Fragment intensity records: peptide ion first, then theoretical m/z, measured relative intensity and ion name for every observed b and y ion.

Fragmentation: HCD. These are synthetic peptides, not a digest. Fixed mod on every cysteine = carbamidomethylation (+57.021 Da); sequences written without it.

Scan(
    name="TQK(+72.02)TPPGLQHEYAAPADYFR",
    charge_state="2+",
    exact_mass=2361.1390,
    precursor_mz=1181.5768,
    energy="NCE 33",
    mzs=[175.119, 230.114, 322.187, 430.230, 485.251, 531.277, 768.367, 819.389, 839.405, 867.915, 910.442, 916.442, 966.966, 1073.505, 1202.548, 1339.607, 1467.665, 1734.823, 1831.876],
    intensities=[20, 12, 5, 29, 28, 12, 34, 5, 16, 16, 13, 100, 5, 18, 14, 23, 10, 12, 29],
    ion=["y1", "b2", "y2", "b3", "y3", "b4", "y6", "y14²⁺", "y7", "y15²⁺", "y8", "y16²⁺", "y17²⁺", "y9", "y10", "y11", "y12", "y15", "y16"]
)

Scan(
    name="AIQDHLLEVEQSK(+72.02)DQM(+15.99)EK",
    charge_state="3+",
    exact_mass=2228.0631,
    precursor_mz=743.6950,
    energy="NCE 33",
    mzs=[147.113, 185.128, 212.099, 276.155, 313.187, 396.224, 423.191, 428.214, 433.700, 460.745, 477.216, 510.280, 551.249, 565.273, 666.276, 678.357, 791.441, 866.392, 903.947, 920.484, 953.424, 1019.552, 1081.483, 1148.595, 1210.526, 1276.653, 1363.685],
    intensities=[16, 8, 6, 8, 4, 4, 19, 5, 4, 7, 7, 4, 14, 29, 56, 43, 39, 32, 73, 100, 49, 50, 12, 28, 10, 5, 5],
    ion=["y1", "b2", "y3²⁺", "y2", "b3", "b7²⁺", "y3", "b4", "y6²⁺", "b8²⁺", "y7²⁺", "b9²⁺", "y4", "b5", "y5", "b6", "b7", "y6", "b15²⁺", "b8", "y7", "b9", "y8", "b10", "y9", "b11", "b12"]
)

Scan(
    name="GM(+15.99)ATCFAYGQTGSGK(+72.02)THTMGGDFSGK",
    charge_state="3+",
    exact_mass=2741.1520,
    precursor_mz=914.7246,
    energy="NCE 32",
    mzs=[147.113, 204.134, 205.064, 276.101, 291.166, 377.149, 438.235, 518.729, 553.262, 569.253, 610.283, 667.305, 684.248, 741.338, 769.849, 798.345, 820.373, 899.393, 912.913, 918.348, 994.444, 1029.963, 1036.452, 1103.497, 1137.499, 1337.615, 1481.669, 1538.690],
    intensities=[37, 49, 83, 42, 32, 25, 55, 4, 27, 12, 30, 35, 2, 4, 16, 12, 2, 25, 100, 6, 46, 59, 21, 47, 17, 10, 3, 26],
    ion=["y1", "y2", "b2", "b3", "y3", "b4", "y4", "y10²⁺", "y5", "y11²⁺", "y6", "y7", "b6", "y14²⁺", "y15²⁺", "y8", "y16²⁺", "y9", "y18²⁺", "b8", "y19²⁺", "y20²⁺", "y10", "y21²⁺", "y11", "y12", "y14", "y15"]
)

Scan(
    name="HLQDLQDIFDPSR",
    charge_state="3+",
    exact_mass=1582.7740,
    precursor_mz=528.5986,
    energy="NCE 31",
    mzs=[175.119, 180.106, 237.619, 251.150, 304.164, 359.204, 368.193, 379.209, 425.706, 474.231, 489.238, 494.236, 603.293, 607.320, 621.299, 734.383, 735.378, 849.410, 850.405, 963.489, 977.469],
    intensities=[26, 3, 2, 13, 2, 100, 2, 5, 2, 6, 5, 37, 1, 14, 35, 6, 8, 10, 38, 3, 3],
    ion=["y1", "y3²⁺", "y4²⁺", "b2", "b5²⁺", "y3", "b6²⁺", "b3", "b7²⁺", "y4", "y8²⁺", "b4", "y10²⁺", "b5", "y5", "y6", "b6", "y7", "b7", "b8", "y8"]
)

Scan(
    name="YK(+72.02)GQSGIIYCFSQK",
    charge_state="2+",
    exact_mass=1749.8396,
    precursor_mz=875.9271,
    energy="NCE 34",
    mzs=[147.113, 275.171, 362.203, 364.187, 421.208, 460.248, 509.272, 549.267, 693.320, 806.404, 1115.555, 1242.582, 1389.651],
    intensities=[34, 21, 56, 100, 53, 7, 48, 10, 5, 6, 8, 15, 6],
    ion=["y1", "y2", "y3", "b2", "b3", "b8²⁺", "y4", "b4", "b6", "b7", "y9", "b10", "b11"]
)

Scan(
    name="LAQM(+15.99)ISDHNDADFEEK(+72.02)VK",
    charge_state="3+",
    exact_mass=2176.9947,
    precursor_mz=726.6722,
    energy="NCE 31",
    mzs=[147.113, 185.128, 246.181, 313.187, 446.297, 460.222, 519.261, 571.251, 573.307, 660.339, 664.283, 702.326, 704.383, 759.839, 775.365, 802.338, 803.355, 851.451, 859.897, 866.860, 933.415, 966.478, 997.444, 1032.963, 1037.515, 1141.494, 1152.542, 1266.585, 1327.558, 1403.644, 1518.671, 1605.703],
    intensities=[100, 58, 24, 33, 25, 29, 5, 1, 1, 10, 13, 23, 37, 10, 7, 3, 52, 45, 27, 2, 31, 39, 5, 23, 15, 1, 14, 23, 2, 3, 5, 9],
    ion=["y1", "b2", "y2", "b3", "y3", "b4", "y8²⁺", "b10²⁺", "b5", "b6", "b12²⁺", "y11²⁺", "y5", "y12²⁺", "b7", "b14²⁺", "y13²⁺", "y6", "y14²⁺", "b15²⁺", "y15²⁺", "y7", "y16²⁺", "y17²⁺", "y8", "b10", "y9", "y10", "b12", "y11", "y12", "y13"]
)

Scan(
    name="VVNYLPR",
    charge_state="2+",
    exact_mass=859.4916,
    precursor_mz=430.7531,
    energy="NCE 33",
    mzs=[175.119, 199.144, 272.172, 313.187, 385.256, 548.319, 662.362, 686.387, 761.430],
    intensities=[57, 13, 20, 3, 11, 20, 100, 1, 19],
    ion=["y1", "b2", "y2", "b3", "y3", "y4", "y5", "b6", "y6"]
)

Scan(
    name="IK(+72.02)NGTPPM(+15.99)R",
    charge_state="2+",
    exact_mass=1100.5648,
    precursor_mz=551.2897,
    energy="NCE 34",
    mzs=[175.119, 314.207, 419.207, 428.250, 485.272, 494.748, 516.260, 617.308, 674.329, 788.372, 988.488],
    intensities=[11, 57, 8, 9, 5, 6, 71, 7, 34, 100, 10],
    ion=["y1", "b2", "y3", "b3", "b4", "y8²⁺", "y4", "y5", "y6", "y7", "y8"]
)

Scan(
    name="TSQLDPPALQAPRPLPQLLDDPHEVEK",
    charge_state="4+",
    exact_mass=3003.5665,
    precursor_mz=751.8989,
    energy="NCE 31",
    mzs=[147.113, 189.087, 276.155, 317.146, 321.166, 369.693, 375.224, 427.206, 430.230, 504.266, 541.262, 641.325, 688.370, 710.359, 738.378, 739.362, 756.078, 815.428, 820.780, 853.405, 923.483, 942.005, 968.432, 977.523, 1051.542, 1081.516, 1122.579, 1133.613, 1134.105, 1182.140, 1182.632, 1219.632, 1315.682, 1419.711],
    intensities=[26, 12, 12, 23, 9, 18, 13, 18, 23, 11, 24, 8, 2, 1, 100, 37, 3, 12, 81, 10, 7, 9, 8, 14, 4, 5, 5, 4, 12, 13, 47, 1, 1, 2],
    ion=["y1", "b2", "y2", "b3", "y5²⁺", "y6²⁺", "y3", "y7²⁺", "b4", "y4", "y9²⁺", "y5", "b13²⁺", "y12²⁺", "y6", "b7", "y20³⁺", "y14²⁺", "y22³⁺", "y7", "b9", "y16²⁺", "y8", "y17²⁺", "b10", "y9", "b11", "y20²⁺", "b21²⁺", "y21²⁺", "b22²⁺", "b12", "b24²⁺", "y12"]
)

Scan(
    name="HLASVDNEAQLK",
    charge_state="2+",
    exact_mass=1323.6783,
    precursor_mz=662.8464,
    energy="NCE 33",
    mzs=[147.113, 251.150, 322.187, 369.182, 409.219, 508.288, 589.794, 623.315, 1178.580, 1187.627],
    intensities=[53, 100, 29, 2, 3, 19, 10, 18, 19, 44],
    ion=["y1", "b2", "b3", "b7²⁺", "b4", "b5", "b11²⁺", "b6", "b11", "y11"]
)